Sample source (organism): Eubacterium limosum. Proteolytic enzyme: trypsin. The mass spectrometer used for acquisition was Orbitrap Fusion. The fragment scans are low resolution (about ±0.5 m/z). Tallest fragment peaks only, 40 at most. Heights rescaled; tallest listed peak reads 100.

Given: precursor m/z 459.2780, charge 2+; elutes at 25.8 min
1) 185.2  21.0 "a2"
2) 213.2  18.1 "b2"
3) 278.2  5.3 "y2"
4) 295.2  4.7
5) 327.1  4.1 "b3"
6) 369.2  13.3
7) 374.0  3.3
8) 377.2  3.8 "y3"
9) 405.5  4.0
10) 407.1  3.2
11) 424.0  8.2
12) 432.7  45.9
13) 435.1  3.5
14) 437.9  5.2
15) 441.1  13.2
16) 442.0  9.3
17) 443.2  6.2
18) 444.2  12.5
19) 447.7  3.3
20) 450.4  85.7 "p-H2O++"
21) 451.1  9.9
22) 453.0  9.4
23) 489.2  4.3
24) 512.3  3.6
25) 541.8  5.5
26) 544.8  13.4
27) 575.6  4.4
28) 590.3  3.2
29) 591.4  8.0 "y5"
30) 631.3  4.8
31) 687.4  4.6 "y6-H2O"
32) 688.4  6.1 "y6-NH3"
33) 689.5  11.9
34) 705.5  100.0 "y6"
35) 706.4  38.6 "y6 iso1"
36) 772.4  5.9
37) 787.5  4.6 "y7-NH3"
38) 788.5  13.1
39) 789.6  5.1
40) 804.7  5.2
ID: IVNTLVMK 0.99
Mods: none
Theoretical neutral mass: 916.5416 Da
Explained intensity: 56%
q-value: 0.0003
Residues whose order the peaks leave open: I1-V2, T4-L5, M7-K8